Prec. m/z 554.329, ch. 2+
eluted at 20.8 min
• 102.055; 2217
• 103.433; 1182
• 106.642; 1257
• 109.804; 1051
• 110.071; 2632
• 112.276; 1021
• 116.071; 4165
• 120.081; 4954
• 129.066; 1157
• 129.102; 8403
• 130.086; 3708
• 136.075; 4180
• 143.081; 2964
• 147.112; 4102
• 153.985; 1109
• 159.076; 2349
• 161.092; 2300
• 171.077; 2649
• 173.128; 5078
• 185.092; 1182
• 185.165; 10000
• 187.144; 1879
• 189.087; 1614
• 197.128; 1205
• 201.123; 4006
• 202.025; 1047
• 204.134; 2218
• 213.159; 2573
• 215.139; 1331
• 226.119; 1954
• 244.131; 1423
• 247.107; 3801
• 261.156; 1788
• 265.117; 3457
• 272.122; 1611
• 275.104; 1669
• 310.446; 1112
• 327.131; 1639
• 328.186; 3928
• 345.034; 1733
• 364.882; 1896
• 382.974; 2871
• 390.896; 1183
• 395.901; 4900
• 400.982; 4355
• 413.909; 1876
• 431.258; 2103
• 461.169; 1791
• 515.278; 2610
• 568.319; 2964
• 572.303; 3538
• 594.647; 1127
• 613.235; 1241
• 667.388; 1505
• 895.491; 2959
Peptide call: VIDIVHGINK
Est. probability: 99%
Other candidates: none
Mods: none; Molecular formula: C50H86N14O14; Share of listed intensity explained: 33%; Bonds covered: 7 of 9; Protein: Diphosphomevalonate decarboxylase (H312_00565, A0A059F4T3); Residues: 257-266; Species: Anncaliia algerae; Observed mass: 1106.643 Da
Annotation: 185.165 = a2, 129.102 = y1-H2O, 147.112 = y1, 328.186 = b3, 130.086 = y1-NH3, 568.319 = y5, 895.491 = y8, 110.071 = imm(H), 213.159 = b2, 431.258 = y4, 261.156 = y2, 667.388 = y6, 244.131 = y2-NH3

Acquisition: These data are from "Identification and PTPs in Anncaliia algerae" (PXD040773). The sample was taken from Anncaliia algerae. Digestion was done with trypsin. Which instrument and fragmentation? Q Exactive HF and HCD.